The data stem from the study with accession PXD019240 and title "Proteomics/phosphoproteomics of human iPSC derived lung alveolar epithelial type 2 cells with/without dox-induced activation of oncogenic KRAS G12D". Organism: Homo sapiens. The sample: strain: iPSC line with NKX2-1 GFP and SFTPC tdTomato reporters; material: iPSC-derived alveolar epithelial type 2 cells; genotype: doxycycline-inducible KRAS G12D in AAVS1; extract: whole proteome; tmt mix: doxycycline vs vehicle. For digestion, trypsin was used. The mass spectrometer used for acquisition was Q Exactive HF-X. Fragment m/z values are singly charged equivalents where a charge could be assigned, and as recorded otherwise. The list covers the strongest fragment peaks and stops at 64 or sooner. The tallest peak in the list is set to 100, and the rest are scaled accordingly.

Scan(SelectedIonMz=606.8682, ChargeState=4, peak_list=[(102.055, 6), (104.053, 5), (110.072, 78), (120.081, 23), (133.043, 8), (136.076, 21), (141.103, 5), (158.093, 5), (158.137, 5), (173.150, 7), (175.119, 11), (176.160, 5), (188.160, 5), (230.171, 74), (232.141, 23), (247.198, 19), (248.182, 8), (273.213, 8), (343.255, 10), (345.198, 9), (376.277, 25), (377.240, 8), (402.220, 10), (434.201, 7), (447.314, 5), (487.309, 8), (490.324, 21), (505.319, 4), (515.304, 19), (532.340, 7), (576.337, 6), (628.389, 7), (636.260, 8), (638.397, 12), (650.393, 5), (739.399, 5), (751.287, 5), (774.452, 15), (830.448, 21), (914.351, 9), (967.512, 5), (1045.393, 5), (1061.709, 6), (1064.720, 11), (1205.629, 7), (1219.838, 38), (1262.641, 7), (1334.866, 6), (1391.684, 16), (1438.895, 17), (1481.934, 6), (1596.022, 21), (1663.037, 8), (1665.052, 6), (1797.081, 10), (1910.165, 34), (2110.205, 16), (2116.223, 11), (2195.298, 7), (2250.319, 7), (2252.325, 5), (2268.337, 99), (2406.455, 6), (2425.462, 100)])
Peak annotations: 376.28 -> y1+, 505.32 -> y2+, 1219.84 -> y4+, 1334.87 -> y5+, 1481.93 -> y6+, 532.34 -> y7+++, 1797.08 -> y9+, 1910.17 -> y10+, 345.20 -> b1+, 402.22 -> b2+, 515.30 -> b3+, 628.39 -> b4+, 830.45 -> b6+, 1205.63 -> b9+, 487.31 -> a3+, 102.06 -> Imm-E, 120.08 -> Imm-F, 230.17 -> tag ion
Best hit: [+229.1629]-DGIISDIFDK[+229.1629]K[+229.1629]EK[+229.1629]
ID confidence: 99%
Other contenders: none in contention
Molecular formula: C99[13C]16H190N20[15N]4O31 | Explained intensity: 31% | Backbone bonds with an ion: 10 of 12 | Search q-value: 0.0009 | Organism: Homo sapiens | Order not fixed by the main ion series: S5-D6